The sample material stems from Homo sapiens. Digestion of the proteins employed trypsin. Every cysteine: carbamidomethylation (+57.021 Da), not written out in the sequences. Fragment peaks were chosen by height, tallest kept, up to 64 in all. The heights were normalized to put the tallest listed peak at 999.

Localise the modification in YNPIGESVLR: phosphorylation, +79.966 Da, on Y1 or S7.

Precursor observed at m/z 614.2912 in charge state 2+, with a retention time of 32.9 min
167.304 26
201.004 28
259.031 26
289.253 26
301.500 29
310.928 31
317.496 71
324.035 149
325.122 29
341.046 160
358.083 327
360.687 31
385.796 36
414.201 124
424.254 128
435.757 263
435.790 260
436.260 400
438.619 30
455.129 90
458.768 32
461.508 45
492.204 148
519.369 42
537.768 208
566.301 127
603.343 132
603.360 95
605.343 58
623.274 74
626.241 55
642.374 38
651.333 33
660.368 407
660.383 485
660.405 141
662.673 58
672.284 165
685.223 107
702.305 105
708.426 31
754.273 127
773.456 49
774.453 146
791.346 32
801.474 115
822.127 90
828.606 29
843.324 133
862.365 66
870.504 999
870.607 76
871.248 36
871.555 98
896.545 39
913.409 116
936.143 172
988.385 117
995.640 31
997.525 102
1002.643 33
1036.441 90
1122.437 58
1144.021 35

The site is Y1, that is, Y(+79.97)NPIGESVLR. A fit to b2 at 358.083, y6 at 660.368 and y8 at 870.504 is obtained with Y1 and not with S7.

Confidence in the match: 0.99
What each peak is:
mz,ion
358.083,b2
435.757,y8++
455.129,b3
603.343,y5
660.368,y6
754.273,b6
773.456,y7
870.504,y8
1036.441,b9-NH3